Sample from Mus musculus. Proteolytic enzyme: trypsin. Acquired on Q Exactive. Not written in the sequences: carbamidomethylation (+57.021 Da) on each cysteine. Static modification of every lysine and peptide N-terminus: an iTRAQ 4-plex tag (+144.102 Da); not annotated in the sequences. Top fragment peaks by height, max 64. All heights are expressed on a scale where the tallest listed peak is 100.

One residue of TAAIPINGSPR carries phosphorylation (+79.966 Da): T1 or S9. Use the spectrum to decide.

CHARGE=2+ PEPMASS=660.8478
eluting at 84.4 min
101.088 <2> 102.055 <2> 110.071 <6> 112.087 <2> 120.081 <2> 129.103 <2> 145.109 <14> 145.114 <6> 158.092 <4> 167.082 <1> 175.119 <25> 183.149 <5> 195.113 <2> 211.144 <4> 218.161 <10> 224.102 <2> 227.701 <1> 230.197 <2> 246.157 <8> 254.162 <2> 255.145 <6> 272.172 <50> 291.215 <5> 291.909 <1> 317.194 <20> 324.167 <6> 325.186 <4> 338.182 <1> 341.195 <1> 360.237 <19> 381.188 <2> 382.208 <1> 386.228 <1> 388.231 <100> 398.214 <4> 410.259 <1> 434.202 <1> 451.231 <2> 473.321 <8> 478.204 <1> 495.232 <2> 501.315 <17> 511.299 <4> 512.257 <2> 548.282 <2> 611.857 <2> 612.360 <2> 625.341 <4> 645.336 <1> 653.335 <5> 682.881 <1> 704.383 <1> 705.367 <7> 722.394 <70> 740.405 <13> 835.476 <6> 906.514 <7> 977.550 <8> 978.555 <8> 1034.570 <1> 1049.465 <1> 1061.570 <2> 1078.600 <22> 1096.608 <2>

The modified residue is S9: TAAIPINGS[Phospho]PR. S9 fits b2 at 317.194, b3 at 388.231 and b4 at 501.315; the alternative, T1, fails to.

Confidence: 0.90
Ions assigned:
175.119 y1 +R
272.172 y2 +P
246.157 b1 +T
317.194 b2 +A
388.231 b3 +A
501.315 b4 +I
158.092 y1-17
254.162 y2-18
255.145 y2-17
341.195 y3-98
398.214 y4-98
512.257 y5-98
625.341 y6-98
722.394 y7-98
835.476 y8-98
906.514 y9-98
977.550 y10-98
218.161 a1
360.237 a3
473.321 a4
611.857 precursor-98(2+)
183.149 internal IP-28
211.144 internal IP
325.186 internal PIN
382.208 internal PING
112.087 immonium R-17
145.109 intact tag
612.360 precursor-98(2+) iso1
978.555 y10-98 iso1